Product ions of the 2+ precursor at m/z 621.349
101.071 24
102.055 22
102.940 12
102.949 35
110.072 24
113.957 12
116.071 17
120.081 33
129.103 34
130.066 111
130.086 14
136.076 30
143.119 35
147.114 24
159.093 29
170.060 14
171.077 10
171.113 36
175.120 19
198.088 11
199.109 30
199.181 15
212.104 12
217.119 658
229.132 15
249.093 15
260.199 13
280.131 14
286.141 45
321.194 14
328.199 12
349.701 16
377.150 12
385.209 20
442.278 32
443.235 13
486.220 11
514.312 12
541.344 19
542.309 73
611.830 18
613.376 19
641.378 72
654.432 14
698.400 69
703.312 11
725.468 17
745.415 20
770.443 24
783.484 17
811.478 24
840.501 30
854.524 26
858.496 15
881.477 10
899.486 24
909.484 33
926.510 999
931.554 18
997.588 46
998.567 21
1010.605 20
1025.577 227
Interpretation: RTANVVGLDVPT
Posterior probability: 0.99
Chemical formula: C53H92N16O18
Calculated monoisotopic mass: 1240.6776 Da
Intensity explained: 74%
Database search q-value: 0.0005
Protein's organism: Saccharomyces cerevisiae
Neutral mass: 1240.683 Da
Marked peaks: 102.055 = y1-18; 143.119 = internal-GL-28; 171.113 = internal-GL; 199.109 = y2-18; 217.119 = y2; 286.141 = internal-GLD; 321.194 = b6^2; 349.701 = b7^2; 385.209 = internal-VGLD; 443.235 = b4; 514.312 = a5; 542.309 = b5; 613.376 = a6; 641.378 = b6; 698.400 = b7; 783.484 = a8; 811.478 = b8; 909.484 = b9-17; 926.510 = b9; 997.588 = a10; 1025.577 = b10

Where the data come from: Species sampled: Saccharomyces cerevisiae. The sample: material: mitochondria; genotype: wild type; method: Orbitrap Exploris 480, DDA positive mode. The proteins underwent trypsin digestion. Ions fragmented via HCD.